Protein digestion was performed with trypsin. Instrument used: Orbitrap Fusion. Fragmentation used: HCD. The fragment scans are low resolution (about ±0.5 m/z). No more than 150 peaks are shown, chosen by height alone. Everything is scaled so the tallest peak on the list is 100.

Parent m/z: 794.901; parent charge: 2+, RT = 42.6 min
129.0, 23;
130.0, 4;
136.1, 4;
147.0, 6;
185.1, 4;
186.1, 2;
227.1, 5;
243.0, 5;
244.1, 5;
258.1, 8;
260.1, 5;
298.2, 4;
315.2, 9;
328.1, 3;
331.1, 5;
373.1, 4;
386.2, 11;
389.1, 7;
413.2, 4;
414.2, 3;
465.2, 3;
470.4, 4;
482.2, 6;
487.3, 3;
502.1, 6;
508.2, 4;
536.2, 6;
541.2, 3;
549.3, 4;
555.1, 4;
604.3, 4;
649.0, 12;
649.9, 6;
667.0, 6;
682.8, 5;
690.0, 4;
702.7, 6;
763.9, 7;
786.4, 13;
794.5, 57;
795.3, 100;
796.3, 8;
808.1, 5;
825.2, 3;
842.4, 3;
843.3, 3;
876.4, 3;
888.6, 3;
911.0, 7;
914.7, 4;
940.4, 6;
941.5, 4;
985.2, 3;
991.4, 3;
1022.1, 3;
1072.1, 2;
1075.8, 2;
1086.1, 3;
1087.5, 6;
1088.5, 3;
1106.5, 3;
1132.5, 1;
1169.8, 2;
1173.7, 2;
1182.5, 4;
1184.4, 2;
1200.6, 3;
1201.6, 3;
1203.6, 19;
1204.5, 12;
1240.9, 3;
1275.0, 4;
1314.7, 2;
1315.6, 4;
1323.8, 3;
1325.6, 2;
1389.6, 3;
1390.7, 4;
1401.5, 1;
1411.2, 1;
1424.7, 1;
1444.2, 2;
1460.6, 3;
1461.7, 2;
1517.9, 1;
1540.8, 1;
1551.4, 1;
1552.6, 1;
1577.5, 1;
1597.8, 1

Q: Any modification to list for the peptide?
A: None to report.

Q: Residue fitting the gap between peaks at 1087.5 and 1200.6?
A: With a residue mass of 113.1, leucine or isoleucine (L/I) matches the gap of 113.1.

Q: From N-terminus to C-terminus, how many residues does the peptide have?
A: Residue count: 14.

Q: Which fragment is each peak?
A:
m/z 147.0: y1
m/z 389.1: y3
m/z 876.4: y7
m/z 991.4: y8
m/z 1106.5: y9
m/z 1203.6: y10
m/z 1389.6: y12
m/z 1460.6: y13
m/z 315.2: b3
m/z 386.2: b4
m/z 940.4: b9
m/z 1087.5: b10
m/z 1200.6: b11
m/z 1314.7: b12
m/z 129.0: y1-H2O
m/z 258.1: y2-NH3
m/z 298.2: b3-NH3
m/z 465.2: b5-H2O
m/z 1182.5: b11-H2O
m/z 1424.7: b13-H2O
m/z 941.5: b9+i
m/z 1201.6: b11+i
m/z 1204.5: y10+i
m/z 1390.7: y12+i
m/z 1461.7: y13+i

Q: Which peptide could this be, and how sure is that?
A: KADAPDDLNFLNQK, almost certain, 99%